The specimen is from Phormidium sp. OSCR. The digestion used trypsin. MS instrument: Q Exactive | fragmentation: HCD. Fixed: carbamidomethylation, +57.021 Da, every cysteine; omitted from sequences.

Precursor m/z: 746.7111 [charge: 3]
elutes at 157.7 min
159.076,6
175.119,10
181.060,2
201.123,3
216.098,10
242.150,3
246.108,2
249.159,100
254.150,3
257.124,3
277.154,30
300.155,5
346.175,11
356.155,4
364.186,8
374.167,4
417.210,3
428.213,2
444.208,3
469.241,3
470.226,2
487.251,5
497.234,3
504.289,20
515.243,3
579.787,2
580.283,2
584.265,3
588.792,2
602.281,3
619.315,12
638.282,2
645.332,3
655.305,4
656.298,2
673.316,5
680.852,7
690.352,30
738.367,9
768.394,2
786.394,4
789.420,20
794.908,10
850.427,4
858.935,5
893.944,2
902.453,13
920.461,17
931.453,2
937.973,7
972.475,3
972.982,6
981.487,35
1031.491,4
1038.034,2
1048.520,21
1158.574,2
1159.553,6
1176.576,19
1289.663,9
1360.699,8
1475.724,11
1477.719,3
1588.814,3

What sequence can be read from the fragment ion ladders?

Precursor record: m/z 746.7111 | charge 3+ | neutral mass 2237.111 Da.

The y ladder begins at 19.018 (water plus a proton) and is read from the C-terminus:
y1 175.119: +156.101 = R
y ion 504.289: +329.170 = a gap, left open
y ion 619.315: +115.026 = D
y ion 690.352: +71.037 = A
y ion 789.420: +99.068 = V
y ion 920.461: +131.041 = M
y ion 1048.520: +128.059 = Q
y ion 1176.576: +128.056 = Q
y ion 1289.663: +113.087 = L/I
y ion 1360.699: +71.036 = A
y ion 1475.724: +115.025 = D
y ion 1588.814: +113.090 = L/I
Delta (MH+ - last y): 649.30 = a gap, left open

b series, read from the N-terminus, beginning at a proton (1.007):
b2 277.154: +276.147 = possibly L/I + Y
b3 364.186: +87.032 = S

Between the cleavages of b 364.186 and y 1588.814, by the precursor mass: 286.13 = a gap, left open

Partial sequence: [276.147]S[286.13]LDALQQMVAD[329.170]R. Any L could be I.

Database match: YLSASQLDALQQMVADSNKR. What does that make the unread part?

276.147 = YL (calculated 276.147)
286.13 = ASQ (calculated 286.128)
329.170 = SNK (calculated 329.170)
Peptide mass: 2237.111 Da (calculated).

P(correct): 99%
Interpreted peaks:
159.076,int(SA)
175.119,y1
201.123,int(LS)
216.098,int(SQ)
242.150,int(QL)
246.108,int(SAS)
249.159,a2
257.124,int(QQ)
277.154,b2
300.155,int(LDA)
346.175,b3-18
364.186,b3
374.167,int(SASQ)
417.210,b4-18
428.213,int(QLDA)
444.208,int(SQLD)
504.289,y4
579.787,y10-18^2
580.283,y10-17^2
588.792,y10^2
619.315,y5
645.332,y11^2
680.852,y12^2
690.352,y6
738.367,y13^2
786.394,y14-17^2
789.420,y7
794.908,y14^2
850.427,y15-17^2
858.935,y15^2
893.944,y16-17^2
902.453,y16^2
920.461,y8
931.453,b9-18
937.973,y17^2
972.475,y18-18^2
972.982,y18-17^2
981.487,y18^2
1031.491,y9-17
1038.034,y19^2
1048.520,y9
1158.574,y10-18
1159.553,y10-17
1176.576,y10
1289.663,y11
1360.699,y12
1475.724,y13
1588.814,y14